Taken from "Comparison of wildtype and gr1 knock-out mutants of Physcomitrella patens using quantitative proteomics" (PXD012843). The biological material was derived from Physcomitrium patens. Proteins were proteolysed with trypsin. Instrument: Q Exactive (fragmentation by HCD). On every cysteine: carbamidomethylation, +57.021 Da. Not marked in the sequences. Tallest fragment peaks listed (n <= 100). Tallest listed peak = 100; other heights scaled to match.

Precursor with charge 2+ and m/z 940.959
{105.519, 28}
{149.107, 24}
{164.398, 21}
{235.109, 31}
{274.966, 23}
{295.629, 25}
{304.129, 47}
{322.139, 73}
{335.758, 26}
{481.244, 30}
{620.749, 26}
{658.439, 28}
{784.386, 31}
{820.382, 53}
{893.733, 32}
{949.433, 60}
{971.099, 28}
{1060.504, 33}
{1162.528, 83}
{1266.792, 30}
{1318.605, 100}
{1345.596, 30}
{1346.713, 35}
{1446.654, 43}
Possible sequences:
  SFSIQGVNVESVDSQER [90%]
Modified residues: none
Calculated mass: 1879.8912 Da
Cleavages seen: 7 of 16
Precursor neutral mass: 1879.903 Da
Stretches of unproven order: S1-F2, G6-V7, N8-V9, S11-R17
Ions assigned:
y(12): 1318.605
y(10): 1162.528
b(3): 322.139
y(8): 949.433
y(7): 820.382
b(3)-H2O: 304.129
y(13): 1446.654
b(2): 235.109